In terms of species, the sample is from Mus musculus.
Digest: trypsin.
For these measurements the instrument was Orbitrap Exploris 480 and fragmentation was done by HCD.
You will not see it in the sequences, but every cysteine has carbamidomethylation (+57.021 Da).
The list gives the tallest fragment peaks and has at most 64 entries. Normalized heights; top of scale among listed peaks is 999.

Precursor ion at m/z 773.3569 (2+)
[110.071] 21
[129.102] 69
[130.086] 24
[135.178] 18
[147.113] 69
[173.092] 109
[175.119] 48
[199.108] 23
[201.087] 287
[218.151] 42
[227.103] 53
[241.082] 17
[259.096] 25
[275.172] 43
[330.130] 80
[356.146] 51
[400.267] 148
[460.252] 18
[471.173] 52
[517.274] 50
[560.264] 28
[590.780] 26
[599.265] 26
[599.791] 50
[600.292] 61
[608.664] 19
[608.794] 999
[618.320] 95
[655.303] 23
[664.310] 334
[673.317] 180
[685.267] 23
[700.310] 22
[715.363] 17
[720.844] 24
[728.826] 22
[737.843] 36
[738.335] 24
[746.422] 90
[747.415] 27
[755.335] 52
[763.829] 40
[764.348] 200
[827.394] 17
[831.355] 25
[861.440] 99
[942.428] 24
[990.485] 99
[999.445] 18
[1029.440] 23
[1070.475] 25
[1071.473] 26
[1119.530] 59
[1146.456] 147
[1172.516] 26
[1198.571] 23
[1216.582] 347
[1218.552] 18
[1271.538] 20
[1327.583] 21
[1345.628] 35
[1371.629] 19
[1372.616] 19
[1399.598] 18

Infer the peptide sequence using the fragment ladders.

Precursor: m/z 773.3569; charge: 2+; neutral mass: 1544.699 Da.

y-ion ladder, read starting at the C-terminus, from H2O plus a proton (19.018):
y1 147.113: +128.095 = K
y2 218.151: +71.038 = A
y3 275.172: +57.021 = G
y5 460.252: +185.080 = a gap that could be A + N, or G + Q
y6 517.274: +57.022 = G
y7 618.320: +101.046 = T
y8 746.422: +128.102 = K
y9 861.440: +115.018 = D
y10 990.485: +129.045 = E
y11 1119.530: +129.045 = E
y12 1216.582: +97.052 = P
y13 1345.628: +129.046 = E
Spacing between the final y ion and MH+: 200.08 = a gap that could be A + E

The b series goes from the N-terminus, and its starting value is a proton (1.007):
b2 201.087: +200.080 = a gap that could be A + E
b3 330.130: +129.043 = E
b 685.267: +355.137 = a gap, left open
b 1029.440: +344.173 = a gap, left open
b 1271.538: +242.098 = a gap that could be N + Q
b 1399.598: +128.060 = a gap that could be Q, or A + G
Last b ion to whole peptide (MH+, less water): 128.10 = K

Reading, N- to C-terminus: (200.080 Da)EPEEDKTG(185.080 Da)GAK (unresolved stretches are given as masses).

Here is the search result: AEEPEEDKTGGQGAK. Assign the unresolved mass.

200.080 = AE (calculated 200.080)
185.080 = GQ (calculated 185.080)
Total: 1544.695 Da calculated, 1544.699 Da from the precursor.

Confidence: 99%
Explained peaks:
| m/z | ion |
|---|---|
| 608.794 | y12(2+) |
| 1216.582 | y12 |
| 664.310 | y13-H2O(2+) |
| 201.087 | b2 |
| 764.348 | prec-H2O(2+) |
| 673.317 | y13(2+) |
| 173.092 | a2 |
| 861.440 | y9 |
| 990.485 | y10 |
| 618.320 | y7 |
| 746.422 | y8 |
| 330.130 | b3 |
| 129.102 | y1-H2O |
| 147.113 | y1 |
| 600.292 | y12-H2O(2+) iso1 |
| 1119.530 | y11 |
| 227.103 | internal EP |
| 471.173 | internal PEED |
| 356.146 | internal EEP |
| 599.791 | y12-H2O(2+) |
| 517.274 | y6 |
| 275.172 | y3 |
| 218.151 | y2 |
| 737.843 | y14(2+) |
| 1345.628 | y13 |
| 560.264 | y11(2+) |
| 599.265 | internal PEEDK |
| 130.086 | y1-NH3 |
| 199.108 | internal EP-CO |
| 1198.571 | y12-H2O |
| 1029.440 | b9 |
| 685.267 | b6 |
| 700.310 | b14(2+) |
| 728.826 | y14-H2O(2+) |
| 1271.538 | b12 |
| 460.252 | y5 |
| 1399.598 | b14 |